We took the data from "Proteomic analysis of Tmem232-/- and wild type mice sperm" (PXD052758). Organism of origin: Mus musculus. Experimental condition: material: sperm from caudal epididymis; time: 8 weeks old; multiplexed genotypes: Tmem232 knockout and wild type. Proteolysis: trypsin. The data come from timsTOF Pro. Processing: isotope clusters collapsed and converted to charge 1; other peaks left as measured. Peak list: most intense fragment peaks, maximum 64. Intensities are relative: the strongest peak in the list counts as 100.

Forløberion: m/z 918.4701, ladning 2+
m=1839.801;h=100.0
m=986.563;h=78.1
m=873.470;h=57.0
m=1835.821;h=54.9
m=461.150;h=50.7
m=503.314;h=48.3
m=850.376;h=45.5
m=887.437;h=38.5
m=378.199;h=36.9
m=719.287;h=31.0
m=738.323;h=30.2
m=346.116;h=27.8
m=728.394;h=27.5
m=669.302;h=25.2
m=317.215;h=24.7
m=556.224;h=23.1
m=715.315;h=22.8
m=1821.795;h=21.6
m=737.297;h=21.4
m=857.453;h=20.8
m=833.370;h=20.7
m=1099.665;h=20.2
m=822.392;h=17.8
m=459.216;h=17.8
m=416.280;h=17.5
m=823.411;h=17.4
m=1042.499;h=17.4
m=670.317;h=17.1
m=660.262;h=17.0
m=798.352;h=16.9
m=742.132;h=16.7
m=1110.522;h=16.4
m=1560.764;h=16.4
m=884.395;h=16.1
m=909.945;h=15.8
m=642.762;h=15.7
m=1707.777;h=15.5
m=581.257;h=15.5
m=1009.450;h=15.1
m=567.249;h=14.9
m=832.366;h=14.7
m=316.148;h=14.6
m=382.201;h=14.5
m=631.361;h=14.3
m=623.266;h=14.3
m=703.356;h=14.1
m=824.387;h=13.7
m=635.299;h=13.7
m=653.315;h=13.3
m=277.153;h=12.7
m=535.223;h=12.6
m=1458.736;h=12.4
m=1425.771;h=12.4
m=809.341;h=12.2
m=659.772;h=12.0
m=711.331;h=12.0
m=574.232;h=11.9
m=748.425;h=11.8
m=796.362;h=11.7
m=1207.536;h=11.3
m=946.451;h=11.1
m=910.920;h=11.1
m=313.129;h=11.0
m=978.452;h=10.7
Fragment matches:
  317.215 y3 +LGK
  416.280 y4 +V
  503.314 y5 +S
  631.361 y6 +Q
  873.470 y8 +QN
  986.563 y9 +I
  1458.736 y13
  277.153 b2 +YI
  378.199 b3 +T
  737.297 b6 +EDD
  850.376 b7 +I
  728.394 y7-NH3
  719.287 b6-H2O
  832.366 b7-H2O
  909.945 p-NH3^2
  461.150 internal TEDD
Sequence: YITEDDIIQNQSVLGK, secure, 99%
Formula: C80H130N20O29 | Calculated mass: 1834.9313 Da | Matched intensity: 36% | Cleavages seen: 9 of 15 | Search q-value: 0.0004 | Protein match: CUB and zona pellucida-like domain-containing protein 1 (Cuzd1, P70412)